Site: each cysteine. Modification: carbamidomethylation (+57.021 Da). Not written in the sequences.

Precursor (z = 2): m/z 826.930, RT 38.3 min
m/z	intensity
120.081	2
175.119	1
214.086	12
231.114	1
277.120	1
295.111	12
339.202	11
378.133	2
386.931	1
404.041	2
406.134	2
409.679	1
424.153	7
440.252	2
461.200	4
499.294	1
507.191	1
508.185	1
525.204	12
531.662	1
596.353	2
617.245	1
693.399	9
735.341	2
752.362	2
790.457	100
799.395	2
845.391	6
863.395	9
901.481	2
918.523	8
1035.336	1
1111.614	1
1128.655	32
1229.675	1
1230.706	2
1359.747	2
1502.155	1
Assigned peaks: y1 175.119 | y4 499.294 | y5 596.353 | y6 693.399 | y7 790.457 | y8 918.523 | y10 1128.655 | b2 295.111 | b3 424.153 | b4 525.204 | b6 735.341 | b7 863.395 | y8-NH3 901.481 | y10-NH3 1111.614 | b2-CH4SO 231.114 | b4-CH4SO 461.200 | b4-H2O 507.191 | b7-CH4SO 799.395 | b7-H2O 845.391 | PLQ internal 339.202 | M(+15.99)ET internal 378.133 | TPLQ internal 440.252 | immonium F 120.081
First choice: FM(+15.99)ETPLQPPPPVQR 99%
Mods: oxidation on M2 | Theoretical neutral mass: 1651.8392 Da | Protein match: Golgi reassembly-stacking protein 1 (GORASP1, Q9BQQ3) | Location: 288-301 | Precursor neutral mass: 1651.845 Da

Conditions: Species: Homo sapiens. MS2 fragmentation method: HCD.